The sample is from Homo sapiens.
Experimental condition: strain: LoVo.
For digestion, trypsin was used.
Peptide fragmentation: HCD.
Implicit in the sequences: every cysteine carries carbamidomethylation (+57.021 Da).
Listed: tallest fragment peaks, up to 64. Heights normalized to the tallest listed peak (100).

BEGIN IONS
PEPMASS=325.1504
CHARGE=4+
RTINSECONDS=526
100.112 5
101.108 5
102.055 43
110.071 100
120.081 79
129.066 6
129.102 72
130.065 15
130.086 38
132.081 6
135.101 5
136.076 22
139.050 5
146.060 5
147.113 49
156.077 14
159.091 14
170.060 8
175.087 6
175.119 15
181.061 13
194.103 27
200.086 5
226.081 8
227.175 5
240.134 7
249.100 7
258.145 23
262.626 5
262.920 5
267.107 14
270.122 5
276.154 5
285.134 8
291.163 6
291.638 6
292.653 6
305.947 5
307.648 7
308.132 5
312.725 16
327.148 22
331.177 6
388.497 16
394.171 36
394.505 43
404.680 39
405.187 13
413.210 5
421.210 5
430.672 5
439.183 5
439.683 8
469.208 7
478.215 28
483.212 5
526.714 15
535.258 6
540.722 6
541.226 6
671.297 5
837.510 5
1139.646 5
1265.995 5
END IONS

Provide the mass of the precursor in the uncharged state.
1296.572 Da, obtained as 4 × (m/z − 1.00728).

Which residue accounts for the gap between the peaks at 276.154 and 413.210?
The gap is 137.056, which matches histidine (H), residue mass 137.059.

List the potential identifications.
VENFHEEHEK
Match confidence: secure, 99%
Alternatives: none found

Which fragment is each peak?
101.11,immonium K
102.06,immonium E
110.07,immonium H
120.08,immonium F
129.10,y(1)-H2O
130.07,y(2)-NH3²⁺
130.09,y(1)-NH3
147.11,y(1)
258.15,y(2)-H2O
262.63,y(4)-H2O²⁺
267.11,int HE
270.12,y(6)³⁺
276.15,y(2)
285.13,int FH
327.15,y(5)-H2O²⁺
404.68,y(6)²⁺
413.21,y(3)
469.21,y(7)-H2O²⁺
478.22,y(7)²⁺
671.30,y(5)